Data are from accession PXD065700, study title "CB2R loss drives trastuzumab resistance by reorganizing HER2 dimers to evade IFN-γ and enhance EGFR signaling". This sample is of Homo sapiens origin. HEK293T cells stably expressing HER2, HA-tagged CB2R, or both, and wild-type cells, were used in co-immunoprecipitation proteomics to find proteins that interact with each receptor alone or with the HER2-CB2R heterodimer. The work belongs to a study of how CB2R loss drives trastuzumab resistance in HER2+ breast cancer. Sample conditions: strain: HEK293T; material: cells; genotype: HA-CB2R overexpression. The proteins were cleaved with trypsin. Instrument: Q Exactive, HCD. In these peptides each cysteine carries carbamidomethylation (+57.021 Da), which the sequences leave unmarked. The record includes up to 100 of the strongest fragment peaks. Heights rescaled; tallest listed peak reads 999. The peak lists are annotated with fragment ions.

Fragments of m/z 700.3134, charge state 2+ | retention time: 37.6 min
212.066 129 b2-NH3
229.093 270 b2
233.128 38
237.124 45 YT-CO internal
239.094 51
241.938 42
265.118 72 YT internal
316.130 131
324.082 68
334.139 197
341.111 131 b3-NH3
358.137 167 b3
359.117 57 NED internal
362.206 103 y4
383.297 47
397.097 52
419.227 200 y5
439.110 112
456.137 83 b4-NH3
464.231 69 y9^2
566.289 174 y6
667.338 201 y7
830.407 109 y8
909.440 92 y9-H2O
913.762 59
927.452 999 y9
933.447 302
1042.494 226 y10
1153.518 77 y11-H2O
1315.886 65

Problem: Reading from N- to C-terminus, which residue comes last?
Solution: Lysine, i.e. K.

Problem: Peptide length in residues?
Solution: A total of 13 residues.

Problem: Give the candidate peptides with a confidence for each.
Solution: NNEDPYTFGGGTK - firm

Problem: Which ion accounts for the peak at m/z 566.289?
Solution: You are looking at y6 at m/z 566.289, which corresponds to the last 6 residues (FGGGTK), charge 1+.